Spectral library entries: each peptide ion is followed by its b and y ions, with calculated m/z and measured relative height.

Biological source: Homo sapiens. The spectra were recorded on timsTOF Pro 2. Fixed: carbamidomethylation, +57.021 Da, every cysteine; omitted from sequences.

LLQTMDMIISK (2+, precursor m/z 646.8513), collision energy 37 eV
227.175/100.0 "b2"
347.229/81.4 "y3"
355.234/68.2 "b3"
456.282/37.2 "b4"
460.313/85.8 "y4"
591.353/38.9 "y5"
702.349/33.6 "b6"
706.380/40.7 "y6"
837.421/41.6 "y7"
938.469/60.2 "y8"
1066.527/69.9 "y9"
1179.611/36.3 "y10"

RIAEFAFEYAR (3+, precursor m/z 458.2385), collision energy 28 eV
409.219/52.8 "y3"
452.222/43.3 "y7 2+"
470.272/28.9 "b4"
538.262/100.0 "y4"
564.280/31.1 "b9 2+"
617.341/27.8 "b5"
685.330/98.3 "y5"
688.378/53.3 "b6"
756.367/42.2 "y6"
835.446/33.9 "b7"
903.436/33.9 "y7"
964.489/16.7 "b8"

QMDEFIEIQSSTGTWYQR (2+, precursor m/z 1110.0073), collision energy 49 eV
303.178/100.0 "y2"
466.241/90.4 "y3"
504.176/17.1 "b4"
652.320/34.9 "y4"
753.368/45.2 "y5"
810.389/56.8 "y6"
911.437/60.3 "y7"
998.469/49.3 "y8"
1006.455/34.9 "b8"
1085.501/47.9 "y9"
1213.560/41.8 "y10"
1326.644/32.9 "y11"
1455.686/31.5 "y12"
1568.770/15.1 "y13"

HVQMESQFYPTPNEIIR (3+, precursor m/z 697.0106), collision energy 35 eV
365.193/44.7 "b3"
470.267/42.2 "y8 2+"
494.221/49.1 "b8 2+"
496.234/56.5 "b4"
530.330/56.5 "y4"
551.798/36.6 "y9 2+"
575.753/73.3 "b9 2+"
625.276/46.6 "b5"
644.373/6.2 "y5"
674.803/41.6 "b11 2+"
712.308/33.5 "b6"
741.425/67.7 "y6"
840.367/96.3 "b7"
842.473/67.7 "y7"
939.526/100.0 "y8"
987.435/36.6 "b8"
1102.589/62.1 "y9"
1150.499/11.8 "b9"
1247.551/18.0 "b10"

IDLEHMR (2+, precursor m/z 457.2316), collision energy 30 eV
229.118/49.5 "b2"
306.159/46.9 "y2"
342.202/43.8 "b3"
443.218/45.8 "y3"
572.261/100.0 "y4"
685.345/39.1 "y5"
800.372/9.9 "y6"